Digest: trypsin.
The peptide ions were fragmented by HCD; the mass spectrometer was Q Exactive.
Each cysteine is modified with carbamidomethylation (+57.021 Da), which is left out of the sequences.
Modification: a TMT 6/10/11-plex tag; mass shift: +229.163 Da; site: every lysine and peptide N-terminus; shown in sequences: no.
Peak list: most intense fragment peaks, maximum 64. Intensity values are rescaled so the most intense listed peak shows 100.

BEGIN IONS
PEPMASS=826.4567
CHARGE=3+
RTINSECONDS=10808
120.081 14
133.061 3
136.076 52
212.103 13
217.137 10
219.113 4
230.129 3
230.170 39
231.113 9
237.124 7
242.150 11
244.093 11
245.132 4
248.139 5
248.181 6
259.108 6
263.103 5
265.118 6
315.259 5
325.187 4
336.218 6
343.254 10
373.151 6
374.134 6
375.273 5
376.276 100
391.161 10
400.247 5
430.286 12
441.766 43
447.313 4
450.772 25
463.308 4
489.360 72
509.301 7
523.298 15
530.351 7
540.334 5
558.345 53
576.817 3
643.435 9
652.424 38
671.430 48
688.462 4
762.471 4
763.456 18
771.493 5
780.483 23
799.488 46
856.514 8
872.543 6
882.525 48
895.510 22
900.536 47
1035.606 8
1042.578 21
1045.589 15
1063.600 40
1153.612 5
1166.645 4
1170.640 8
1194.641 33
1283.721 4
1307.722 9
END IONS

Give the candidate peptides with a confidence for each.
LSQLQTYMIQFDQYIK - 0.99

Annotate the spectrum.
  376.276 y1
  489.360 y2
  652.424 y3
  780.483 y4
  895.510 y5
  1042.578 y6
  1170.640 y7
  1283.721 y8
  343.254 b1
  430.286 b2
  558.345 b3
  671.430 b4
  799.488 b5
  900.536 b6
  1063.600 b7
  1194.641 b8
  1307.722 b9
  762.471 y4-H2O
  763.456 y4-NH3
  1153.612 y7-NH3
  576.817 y7-H2O^2
  540.334 b3-H2O
  882.525 b6-H2O
  1045.589 b7-H2O
  315.259 a1
  530.351 a3
  643.435 a4
  771.493 a5
  872.543 a6
  1035.606 a7
  1166.645 a8
  217.137 MI-CO internal
  237.124 TY-CO internal
  242.150 QL internal
  244.093 DQ internal
  245.132 MI internal
  263.103 FD internal
  265.118 TY internal
  391.161 QFD internal
  120.081 imm F
  136.076 imm Y
  230.170 intact tag

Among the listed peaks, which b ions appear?
b1, b2, b3, b4, b5, b6, b7, b8 and b9.

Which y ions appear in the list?
y1, y2, y3, y4, y5, y6, y7 and y8.